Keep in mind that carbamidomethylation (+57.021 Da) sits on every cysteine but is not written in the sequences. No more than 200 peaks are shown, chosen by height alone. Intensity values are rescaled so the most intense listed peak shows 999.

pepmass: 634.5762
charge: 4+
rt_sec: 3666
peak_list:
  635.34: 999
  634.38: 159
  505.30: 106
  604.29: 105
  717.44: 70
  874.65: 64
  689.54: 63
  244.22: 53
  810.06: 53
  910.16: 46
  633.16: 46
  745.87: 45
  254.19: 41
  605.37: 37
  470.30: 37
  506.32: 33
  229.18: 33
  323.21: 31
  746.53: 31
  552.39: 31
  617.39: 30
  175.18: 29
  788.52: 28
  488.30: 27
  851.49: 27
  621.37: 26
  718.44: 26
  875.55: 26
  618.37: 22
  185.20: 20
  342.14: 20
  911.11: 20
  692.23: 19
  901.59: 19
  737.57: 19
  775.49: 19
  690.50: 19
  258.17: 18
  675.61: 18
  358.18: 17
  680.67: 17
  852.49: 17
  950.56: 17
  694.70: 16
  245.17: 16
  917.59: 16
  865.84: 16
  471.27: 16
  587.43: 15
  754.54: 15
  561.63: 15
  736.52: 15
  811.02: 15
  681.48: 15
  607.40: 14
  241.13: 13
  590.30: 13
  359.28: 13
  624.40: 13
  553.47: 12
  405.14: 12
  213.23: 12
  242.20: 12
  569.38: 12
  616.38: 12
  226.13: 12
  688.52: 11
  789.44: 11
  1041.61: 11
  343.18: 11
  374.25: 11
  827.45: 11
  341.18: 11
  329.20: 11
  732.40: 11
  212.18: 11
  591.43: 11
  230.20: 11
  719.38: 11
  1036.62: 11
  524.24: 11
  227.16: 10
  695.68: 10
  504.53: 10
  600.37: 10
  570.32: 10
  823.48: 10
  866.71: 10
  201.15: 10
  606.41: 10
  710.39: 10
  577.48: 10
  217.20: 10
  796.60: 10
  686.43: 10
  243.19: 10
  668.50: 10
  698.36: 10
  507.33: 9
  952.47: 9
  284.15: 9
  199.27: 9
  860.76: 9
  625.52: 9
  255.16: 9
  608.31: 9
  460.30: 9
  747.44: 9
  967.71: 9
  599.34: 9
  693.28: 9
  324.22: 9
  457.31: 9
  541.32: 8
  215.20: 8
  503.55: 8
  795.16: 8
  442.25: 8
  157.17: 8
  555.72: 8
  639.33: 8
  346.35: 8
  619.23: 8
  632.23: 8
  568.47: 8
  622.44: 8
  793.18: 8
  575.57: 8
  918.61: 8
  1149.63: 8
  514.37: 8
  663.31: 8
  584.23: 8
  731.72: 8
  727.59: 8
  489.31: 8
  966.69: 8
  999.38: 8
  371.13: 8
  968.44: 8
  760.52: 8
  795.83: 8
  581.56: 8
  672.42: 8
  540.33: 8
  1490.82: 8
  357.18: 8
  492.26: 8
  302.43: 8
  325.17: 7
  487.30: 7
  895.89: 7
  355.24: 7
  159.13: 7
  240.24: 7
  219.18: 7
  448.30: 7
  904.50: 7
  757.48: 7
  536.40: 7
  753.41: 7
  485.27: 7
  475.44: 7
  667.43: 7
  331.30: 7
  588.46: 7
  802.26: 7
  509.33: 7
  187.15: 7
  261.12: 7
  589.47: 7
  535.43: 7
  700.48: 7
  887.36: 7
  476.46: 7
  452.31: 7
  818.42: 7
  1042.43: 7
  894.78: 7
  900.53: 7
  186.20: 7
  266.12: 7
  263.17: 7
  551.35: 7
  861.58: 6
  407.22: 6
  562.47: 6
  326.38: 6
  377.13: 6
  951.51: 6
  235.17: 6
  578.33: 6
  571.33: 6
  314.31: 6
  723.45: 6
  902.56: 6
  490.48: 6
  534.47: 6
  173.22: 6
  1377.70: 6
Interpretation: NNIDKLEGDHQLIQEALVFD(-18.01)NK (75%); anything else (25%)
Precursor neutral mass: 2534.276 Da
Peak labels: 261.12 (y2); 358.18 (y3); 505.30 (y4); 604.29 (y5); 717.44 (y6); 788.52 (y7); 917.59 (y8); 229.18 (b2); 342.14 (b3); 457.31 (b4); 698.36 (b6); 827.45 (b7); 1377.70 (b12); 689.54 (b12^2); 1490.82 (b13); 745.87 (b13^2); 810.06 (b14^2); 874.65 (b15^2); 910.16 (b16^2); 966.69 (b17^2); 244.22 (y2-NH3); 341.18 (y3-NH3); 487.30 (y4-H2O); 488.30 (y4-NH3); 900.53 (y8-NH3); 201.15 (a2); 314.31 (a3); 489.31 (y4-NH3+i); 506.32 (y4+i); 605.37 (y5+i); 718.44 (y6+i); 789.44 (y7+i); 918.61 (y8+i)

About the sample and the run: In terms of species, the sample is from Homo sapiens. Sample conditions: material: skeletal muscle biopsy; clinical group: healthy (no neuromuscular disorder); extract: whole tissue protein lysate, tryptic digest. Digestion protease: trypsin. The instrument was Orbitrap Fusion Lumos, and the fragmentation method was HCD. MS2 resolution: low (0.5 m/z tolerance).